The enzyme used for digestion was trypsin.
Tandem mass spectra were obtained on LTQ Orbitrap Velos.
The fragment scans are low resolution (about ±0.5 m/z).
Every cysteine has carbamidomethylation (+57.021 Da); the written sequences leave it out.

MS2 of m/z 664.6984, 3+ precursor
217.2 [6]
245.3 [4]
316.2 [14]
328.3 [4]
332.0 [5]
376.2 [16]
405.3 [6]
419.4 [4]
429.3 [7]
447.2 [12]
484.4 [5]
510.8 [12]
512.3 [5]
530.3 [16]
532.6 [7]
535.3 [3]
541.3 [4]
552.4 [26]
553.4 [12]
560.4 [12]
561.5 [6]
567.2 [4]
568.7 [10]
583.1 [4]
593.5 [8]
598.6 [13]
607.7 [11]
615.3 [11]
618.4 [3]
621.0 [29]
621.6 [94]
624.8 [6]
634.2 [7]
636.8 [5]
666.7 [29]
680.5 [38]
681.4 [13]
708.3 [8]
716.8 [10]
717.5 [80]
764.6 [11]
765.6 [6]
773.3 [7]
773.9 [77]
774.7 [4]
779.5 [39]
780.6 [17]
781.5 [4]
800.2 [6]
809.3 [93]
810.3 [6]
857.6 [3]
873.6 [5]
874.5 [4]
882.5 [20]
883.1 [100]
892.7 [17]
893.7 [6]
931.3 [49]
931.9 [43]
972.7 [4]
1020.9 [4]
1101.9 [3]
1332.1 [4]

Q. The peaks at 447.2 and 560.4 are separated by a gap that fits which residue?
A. That is a gap of 113.2, so it matches leucine or isoleucine (L/I) (residue mass 113.1).

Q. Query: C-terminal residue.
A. Arginine (R).

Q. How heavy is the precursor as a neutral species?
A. The neutral mass is 1991.073 Da, from (m/z − 1.00728) × 3.

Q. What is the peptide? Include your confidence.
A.
#1 MPFALTPVDKLVQFMVR | 99%

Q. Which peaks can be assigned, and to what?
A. {"809.3": "y14++", "773.9": "y13++", "931.3": "y16++", "779.5": "y6", "680.5": "y5", "666.7": "y11++", "552.4": "y4", "882.5": "y15++", "892.7": "y7", "780.6": "y6 M+1", "376.2": "b3", "598.6": "b11-H2O++", "681.4": "y5 M+1", "510.8": "y8++", "560.4": "b5", "447.2": "b4", "553.4": "y4 M+1", "607.7": "b11++", "764.6": "y13-H2O++", "716.8": "y12++", "568.7": "y9++", "893.7": "y7 M+1", "561.5": "b5 M+1", "405.3": "y3", "873.6": "y15-H2O++", "972.7": "b9", "535.3": "y4-NH3", "857.6": "b8"}

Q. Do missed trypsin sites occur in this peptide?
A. Cleavage was missed after K10, for a total of 1.

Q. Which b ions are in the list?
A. b3, b4, b5, b8, b9 and b11.